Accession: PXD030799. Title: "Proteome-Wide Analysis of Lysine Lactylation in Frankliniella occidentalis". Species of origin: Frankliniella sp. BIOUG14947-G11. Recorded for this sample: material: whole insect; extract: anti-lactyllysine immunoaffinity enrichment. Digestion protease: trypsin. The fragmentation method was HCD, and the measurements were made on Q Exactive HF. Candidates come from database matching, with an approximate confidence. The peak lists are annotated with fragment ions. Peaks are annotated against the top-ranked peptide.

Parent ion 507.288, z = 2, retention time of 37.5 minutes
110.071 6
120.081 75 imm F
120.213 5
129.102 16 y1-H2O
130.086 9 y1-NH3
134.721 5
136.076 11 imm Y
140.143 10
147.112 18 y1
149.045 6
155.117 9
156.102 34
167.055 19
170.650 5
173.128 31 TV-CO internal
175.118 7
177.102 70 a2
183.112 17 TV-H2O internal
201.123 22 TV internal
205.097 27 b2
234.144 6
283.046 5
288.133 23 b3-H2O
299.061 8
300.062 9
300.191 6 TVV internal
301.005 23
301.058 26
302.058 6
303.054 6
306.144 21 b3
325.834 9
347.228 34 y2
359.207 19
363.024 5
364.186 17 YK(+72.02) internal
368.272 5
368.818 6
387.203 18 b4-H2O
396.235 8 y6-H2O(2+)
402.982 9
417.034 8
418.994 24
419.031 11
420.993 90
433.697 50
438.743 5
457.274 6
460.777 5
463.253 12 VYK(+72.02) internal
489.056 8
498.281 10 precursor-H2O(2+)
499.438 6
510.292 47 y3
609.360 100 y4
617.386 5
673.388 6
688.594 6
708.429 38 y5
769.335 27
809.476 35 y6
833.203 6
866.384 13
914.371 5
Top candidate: GFTVVYK(+72.02)K
Reliability: highly likely
Modified residues: lactylation on K7 | Chemical formula: C49H76N10O13 | Calculated mass: 1012.5593 Da | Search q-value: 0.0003 | Precursor neutral mass: 1012.561 Da | Residues whose order the peaks leave open: G1-F2